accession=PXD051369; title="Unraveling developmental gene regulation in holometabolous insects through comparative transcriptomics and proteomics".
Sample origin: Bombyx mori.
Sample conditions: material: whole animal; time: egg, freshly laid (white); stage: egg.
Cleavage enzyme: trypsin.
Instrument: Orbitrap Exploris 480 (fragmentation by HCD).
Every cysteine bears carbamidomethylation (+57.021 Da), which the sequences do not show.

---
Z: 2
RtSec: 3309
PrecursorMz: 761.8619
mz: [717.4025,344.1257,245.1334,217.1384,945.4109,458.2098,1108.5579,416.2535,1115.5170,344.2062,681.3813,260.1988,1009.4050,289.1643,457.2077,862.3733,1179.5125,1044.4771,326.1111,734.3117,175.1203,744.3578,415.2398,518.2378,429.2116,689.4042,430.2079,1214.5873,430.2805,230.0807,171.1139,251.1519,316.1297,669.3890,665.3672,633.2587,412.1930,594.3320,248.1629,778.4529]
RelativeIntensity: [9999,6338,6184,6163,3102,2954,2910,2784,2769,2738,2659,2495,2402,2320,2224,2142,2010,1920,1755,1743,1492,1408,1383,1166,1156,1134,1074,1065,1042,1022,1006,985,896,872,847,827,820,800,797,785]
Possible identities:
1. MLVAVM(+15.99)QTDNDNR	0.90
Modifications: oxidation on M6
Chemical formula: C60H103N19O23S2
Precursor mass error: +11.6 ppm
Share of listed intensity explained: 45%
Cleavages seen: 10 of 12
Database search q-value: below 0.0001
Measured neutral mass: 1521.709 Da
Residues whose order the peaks leave open: M1-L2, N10-D11
Peak labels:
175.1203 → y1 +R
289.1643 → y2 +N
518.2378 → y4 +ND
633.2587 → y5 +D
734.3117 → y6 +T
862.3733 → y7 +Q
1009.4050 → y8 +M(+15.99)
1179.5125 → y10 +AV
245.1334 → b2 +ML
344.2062 → b3 +V
415.2398 → b4 +A
945.4109 → y8-CH4SO
1044.4771 → y9-CH4SO
1115.5170 → y10-CH4SO
1214.5873 → y11-CH4SO
217.1384 → a2